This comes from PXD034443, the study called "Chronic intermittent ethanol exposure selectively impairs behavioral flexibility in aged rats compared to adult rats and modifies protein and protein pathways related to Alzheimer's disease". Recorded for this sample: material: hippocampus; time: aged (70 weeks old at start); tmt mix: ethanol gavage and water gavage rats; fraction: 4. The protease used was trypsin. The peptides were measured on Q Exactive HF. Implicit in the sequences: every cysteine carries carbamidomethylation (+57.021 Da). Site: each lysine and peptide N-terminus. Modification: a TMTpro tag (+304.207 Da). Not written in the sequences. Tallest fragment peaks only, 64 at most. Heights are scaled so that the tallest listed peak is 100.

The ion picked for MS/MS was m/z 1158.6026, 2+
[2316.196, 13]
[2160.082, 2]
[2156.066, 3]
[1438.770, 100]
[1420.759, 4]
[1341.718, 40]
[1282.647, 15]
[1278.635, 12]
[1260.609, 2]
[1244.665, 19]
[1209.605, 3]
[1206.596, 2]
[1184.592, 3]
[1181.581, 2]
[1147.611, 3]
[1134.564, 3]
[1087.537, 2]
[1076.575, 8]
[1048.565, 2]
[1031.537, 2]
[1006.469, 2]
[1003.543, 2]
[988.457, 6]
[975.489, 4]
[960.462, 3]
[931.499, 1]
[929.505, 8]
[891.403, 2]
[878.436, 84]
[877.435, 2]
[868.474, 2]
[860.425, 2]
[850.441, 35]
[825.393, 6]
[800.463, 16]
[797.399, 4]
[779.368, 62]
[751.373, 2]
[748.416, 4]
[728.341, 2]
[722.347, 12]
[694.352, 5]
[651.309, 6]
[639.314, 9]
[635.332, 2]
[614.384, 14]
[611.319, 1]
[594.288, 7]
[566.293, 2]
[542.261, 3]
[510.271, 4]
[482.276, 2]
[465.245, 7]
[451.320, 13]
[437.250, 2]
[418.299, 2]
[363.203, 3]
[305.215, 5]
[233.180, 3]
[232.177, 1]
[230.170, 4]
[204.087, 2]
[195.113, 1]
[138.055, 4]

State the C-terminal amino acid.
K = lysine.

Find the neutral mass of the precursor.
The expression (m/z − 1.00728) × 2 evaluates to 2315.191 Da.

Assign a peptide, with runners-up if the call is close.
#1 CEGAGVPPPAFEWYK (confidence 99%)

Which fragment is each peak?
1438.770 -> y_9, 878.436 -> b_6, 779.368 -> b_5, 1341.718 -> y_8, 850.441 -> a_6, 1244.665 -> y_7, 800.463 -> y_3, 614.384 -> y_2, 451.320 -> y_1, 2316.196 -> precursor, 722.347 -> b_4, 639.314 -> internal-PPPAFE, 929.505 -> y_4, 1076.575 -> y_5, 465.245 -> b_1, 594.288 -> b_2, 651.309 -> b_3, 305.215 -> tag ion, 694.352 -> a_4, 975.489 -> b_7, 510.271 -> internal-PPPAF, 1420.759 -> y_9-H2O, 363.203 -> internal-PPPA, 542.261 -> internal-PPAFE, 1147.611 -> y_6, 566.293 -> a_2, 860.425 -> b_6-H2O, 751.373 -> a_5, 728.341 -> internal-PPAFEW, 437.250 -> a_1, 195.113 -> internal-PP

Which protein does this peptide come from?
Neuronal growth regulator 1 (Negr1, Q9Z0J8), residues 239 to 253.

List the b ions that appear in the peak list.
b1, b2, b3, b4, b5, b6 and b7.

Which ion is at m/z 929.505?
That peak, m/z 929.505, is y_4: the last 4 residues (EWYK), charge 1+.